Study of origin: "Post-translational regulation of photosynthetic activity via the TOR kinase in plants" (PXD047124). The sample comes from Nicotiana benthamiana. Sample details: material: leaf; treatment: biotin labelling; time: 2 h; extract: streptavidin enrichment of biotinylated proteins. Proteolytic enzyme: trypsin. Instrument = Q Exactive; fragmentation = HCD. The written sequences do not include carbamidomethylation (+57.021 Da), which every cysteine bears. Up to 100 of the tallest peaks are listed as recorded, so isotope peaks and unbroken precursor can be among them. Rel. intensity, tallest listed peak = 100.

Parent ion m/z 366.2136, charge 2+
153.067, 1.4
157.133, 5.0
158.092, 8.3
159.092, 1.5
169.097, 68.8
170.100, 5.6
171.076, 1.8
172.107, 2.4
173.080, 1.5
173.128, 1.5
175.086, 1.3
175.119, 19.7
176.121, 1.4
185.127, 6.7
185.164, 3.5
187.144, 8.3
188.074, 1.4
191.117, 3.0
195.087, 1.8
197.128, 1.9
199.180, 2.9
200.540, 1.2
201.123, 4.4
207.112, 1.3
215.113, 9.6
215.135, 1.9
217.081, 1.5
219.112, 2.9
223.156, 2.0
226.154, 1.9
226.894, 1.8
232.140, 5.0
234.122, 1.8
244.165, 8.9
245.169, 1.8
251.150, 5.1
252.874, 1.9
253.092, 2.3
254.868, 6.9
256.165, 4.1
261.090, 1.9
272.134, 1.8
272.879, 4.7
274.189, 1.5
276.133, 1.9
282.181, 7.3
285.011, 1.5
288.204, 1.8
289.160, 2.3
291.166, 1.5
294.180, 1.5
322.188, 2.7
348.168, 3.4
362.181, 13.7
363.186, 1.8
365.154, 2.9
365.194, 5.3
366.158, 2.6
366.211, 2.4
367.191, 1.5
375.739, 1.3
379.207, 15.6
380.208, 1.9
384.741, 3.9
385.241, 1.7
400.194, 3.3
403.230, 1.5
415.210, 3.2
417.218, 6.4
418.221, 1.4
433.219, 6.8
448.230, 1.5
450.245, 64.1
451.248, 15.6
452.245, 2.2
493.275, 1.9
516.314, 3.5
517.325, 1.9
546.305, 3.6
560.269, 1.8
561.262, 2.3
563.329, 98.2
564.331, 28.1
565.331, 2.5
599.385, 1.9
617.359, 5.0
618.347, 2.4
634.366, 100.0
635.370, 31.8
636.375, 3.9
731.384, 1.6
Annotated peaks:
157.133 internal AI-CO
158.092 y_1-NH3
169.097 b_2
170.100 b_2 isotope
175.119 y_1
176.121 y_1 isotope
185.127 internal AI
191.117 internal AF-CO
215.113 y_2-NH3
219.112 internal AF
232.140 y_2
256.165 internal AIA
276.133 internal AFG
282.181 b_3
362.181 y_3-NH3
363.186 y_3-NH3 isotope
366.211 p++
379.207 y_3
380.208 y_3 isotope
403.230 internal AIAF
433.219 y_4-NH3
450.245 y_4
451.248 y_4 isotope
546.305 y_5-NH3
563.329 y_5
564.331 y_5 isotope
565.331 y_5 2nd isotope
634.366 y_6
635.370 y_6 isotope
636.375 y_6 2nd isotope
Match: PAIAFGR 0.99
Modifications: none | Error: +0.1 ppm | Share of listed intensity explained: 77% | Bonds covered: 6 of 6 | Neutral mass: 730.413 Da | Order taken from the database: none